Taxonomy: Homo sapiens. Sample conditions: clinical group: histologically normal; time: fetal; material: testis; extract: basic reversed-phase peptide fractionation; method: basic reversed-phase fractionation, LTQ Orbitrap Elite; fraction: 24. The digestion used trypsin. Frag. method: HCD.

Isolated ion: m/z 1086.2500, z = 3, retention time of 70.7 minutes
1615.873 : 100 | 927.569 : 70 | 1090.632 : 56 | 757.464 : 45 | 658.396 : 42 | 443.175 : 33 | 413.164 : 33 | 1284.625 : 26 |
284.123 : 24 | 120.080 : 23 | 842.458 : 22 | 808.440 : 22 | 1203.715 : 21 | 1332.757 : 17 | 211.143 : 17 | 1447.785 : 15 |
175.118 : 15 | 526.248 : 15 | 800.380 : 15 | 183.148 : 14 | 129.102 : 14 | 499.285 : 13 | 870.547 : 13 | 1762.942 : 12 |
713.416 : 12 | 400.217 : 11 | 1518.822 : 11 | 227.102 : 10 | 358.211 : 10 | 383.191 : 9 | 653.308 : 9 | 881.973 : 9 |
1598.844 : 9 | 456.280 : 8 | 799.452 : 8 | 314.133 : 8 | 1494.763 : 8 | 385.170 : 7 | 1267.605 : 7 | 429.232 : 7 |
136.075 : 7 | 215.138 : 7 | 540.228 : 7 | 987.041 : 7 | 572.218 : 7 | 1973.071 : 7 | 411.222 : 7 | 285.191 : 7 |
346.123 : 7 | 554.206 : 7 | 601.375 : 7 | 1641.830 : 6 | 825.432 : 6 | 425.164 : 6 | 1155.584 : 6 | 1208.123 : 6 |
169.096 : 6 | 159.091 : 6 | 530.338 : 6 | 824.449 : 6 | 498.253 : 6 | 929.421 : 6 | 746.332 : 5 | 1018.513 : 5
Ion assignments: 175.118 y1, 530.338 y4, 601.375 y5, 658.396 y6, 757.464 y7, 870.547 y8, 927.569 y9, 1090.632 y10, 1203.715 y11, 1332.757 y12, 1447.785 y13, 1518.822 y14, 1615.873 y15, 808.440 y15++, 1762.942 y16, 881.973 y16++, 1973.071 y18, 987.041 y18++, 1208.123 y22++, 285.191 b2, 400.217 b3, 499.285 b4, 713.416 b6, 842.458 b7, 1155.584 b10, 1284.625 b11, 1494.763 b13, 1641.830 b14, 1598.844 y15-NH3, 383.191 b3-NH3, 824.449 b7-H2O, 825.432 b7-NH3, 1267.605 b11-NH3, 169.096 int PA, 183.148 int PL-CO, 211.143 int PL, 215.138 int TI, 227.102 int EP, 284.123 int PAD, 314.133 int EPS, 346.123 int SEE, 358.211 int PLF, 413.164 int PADE, 429.232 int LDVT, 443.175 int EPSE, 526.248 int PADEL, 540.228 int PSEEP, 653.308 int PSEEPL, 120.080 imm F, 136.075 imm Y
Shortlist: {"(carb)-KLDVTIEPSEEPLFPADELYGIVGANLKR": 0.90}
Elemental formula: C147H234N36O47
Mass error: +7.8 ppm
Source protein: Methylcrotonoyl-CoA carboxylase beta chain, mitochondrial (MCCC2, Q9HCC0)
Residues: 299-327
Species: Homo sapiens
Precursor neutral mass: 3255.728 Da
Residues the ladder does not order: K1-L2, T5-I6, P8-E10, P12-L13, N26-K28